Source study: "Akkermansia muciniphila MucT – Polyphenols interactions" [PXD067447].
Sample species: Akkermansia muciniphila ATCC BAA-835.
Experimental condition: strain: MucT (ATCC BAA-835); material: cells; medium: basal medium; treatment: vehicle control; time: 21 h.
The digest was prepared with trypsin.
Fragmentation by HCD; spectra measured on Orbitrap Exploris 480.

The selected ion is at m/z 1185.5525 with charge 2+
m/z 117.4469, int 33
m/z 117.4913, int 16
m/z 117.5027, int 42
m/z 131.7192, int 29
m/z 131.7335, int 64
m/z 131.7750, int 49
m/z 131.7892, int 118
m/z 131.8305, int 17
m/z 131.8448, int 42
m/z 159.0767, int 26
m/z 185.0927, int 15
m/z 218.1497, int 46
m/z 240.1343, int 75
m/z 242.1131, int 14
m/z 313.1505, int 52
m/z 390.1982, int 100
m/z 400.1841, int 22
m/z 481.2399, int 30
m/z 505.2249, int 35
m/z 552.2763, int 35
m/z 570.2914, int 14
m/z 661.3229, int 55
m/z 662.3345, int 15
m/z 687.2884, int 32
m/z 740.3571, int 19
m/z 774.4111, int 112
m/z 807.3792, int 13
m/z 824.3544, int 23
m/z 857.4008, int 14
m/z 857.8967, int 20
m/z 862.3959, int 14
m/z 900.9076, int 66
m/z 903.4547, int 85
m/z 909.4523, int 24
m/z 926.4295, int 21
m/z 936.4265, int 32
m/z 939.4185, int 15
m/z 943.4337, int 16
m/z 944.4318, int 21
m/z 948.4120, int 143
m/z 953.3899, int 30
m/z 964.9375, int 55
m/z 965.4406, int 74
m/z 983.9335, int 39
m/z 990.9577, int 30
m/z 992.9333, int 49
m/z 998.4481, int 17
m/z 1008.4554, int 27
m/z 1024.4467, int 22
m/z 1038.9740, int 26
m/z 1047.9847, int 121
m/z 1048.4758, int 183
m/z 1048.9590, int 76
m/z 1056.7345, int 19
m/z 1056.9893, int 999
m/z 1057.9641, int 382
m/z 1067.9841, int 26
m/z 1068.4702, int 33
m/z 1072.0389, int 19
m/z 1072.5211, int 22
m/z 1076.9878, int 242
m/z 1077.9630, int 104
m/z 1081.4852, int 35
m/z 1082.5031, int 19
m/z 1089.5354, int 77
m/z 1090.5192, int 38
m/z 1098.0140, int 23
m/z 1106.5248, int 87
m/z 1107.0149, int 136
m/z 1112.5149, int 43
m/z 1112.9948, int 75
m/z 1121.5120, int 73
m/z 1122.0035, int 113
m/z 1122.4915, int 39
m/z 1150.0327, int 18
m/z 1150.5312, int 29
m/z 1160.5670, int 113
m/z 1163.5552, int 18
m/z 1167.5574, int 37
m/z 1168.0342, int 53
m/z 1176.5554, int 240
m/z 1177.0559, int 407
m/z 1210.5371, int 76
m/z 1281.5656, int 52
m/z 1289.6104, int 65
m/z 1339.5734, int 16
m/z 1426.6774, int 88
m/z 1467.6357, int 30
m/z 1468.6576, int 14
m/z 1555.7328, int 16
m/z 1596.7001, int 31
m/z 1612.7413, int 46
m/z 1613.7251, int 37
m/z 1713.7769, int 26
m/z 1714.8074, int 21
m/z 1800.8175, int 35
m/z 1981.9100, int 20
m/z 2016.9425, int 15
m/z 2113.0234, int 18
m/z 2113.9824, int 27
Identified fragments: b2 (159.0767) | int(PS) (185.0927) | y2 (218.1497) | b3-H2O (240.1343) | int(PSG) (242.1131) | int(PSGA) (313.1505) | y4 (390.1982) | int(PSGAS) (400.1841) | b6-H2O (481.2399) | y5 (505.2249) | b7-H2O (552.2763) | b7 (570.2914) | y6 (661.3229) | b9-H2O (740.3571) | y7 (774.4111) | y15^2+ (857.4008) | y15^2+ 13C (857.8967) | y16^2+ (900.9076) | y8 (903.4547) | b11-H2O (926.4295) | y17^2+ (936.4265) | b11 (944.4318) | y18^2+ (964.9375) | y18^2+ 13C (965.4406) | b19^2+ (990.9577) | y19^2+ (1008.4554) | y20-H2O^2+ (1047.9847) | y20-NH3^2+ (1048.4758) | y20^2+ (1056.9893) | b21-H2O^2+ (1067.9841) | b21-NH3^2+ (1068.4702) | y9-NH3 (1072.5211) | b21^2+ (1076.9878) | b12 (1081.4852) | y9 (1089.5354) | y21-NH3^2+ (1098.0140) | y21^2+ (1106.5248) | b22^2+ (1112.5149) | y22^2+ (1150.0327) | y22^2+ 13C (1150.5312) | y10 (1160.5670) | parent-H2O^2+ (1176.5554) | parent-NH3^2+ (1177.0559) | b13 (1210.5371) | b14 (1281.5656) | y11 (1289.6104) | y12 (1426.6774) | b15 (1467.6357) | y13 (1555.7328) | b16 (1596.7001) | y14 (1612.7413) | y15 (1713.7769) | y16 (1800.8175)
Call: ASVPSGASTGEHEAWELRDGDAK, confident
Modifications: none; Calculated monoisotopic mass: 2369.0884 Da; Mass error: +0.9 ppm; Share of listed intensity explained: 65%; Bonds covered: 21 of 22; Neutral mass: 2369.090 Da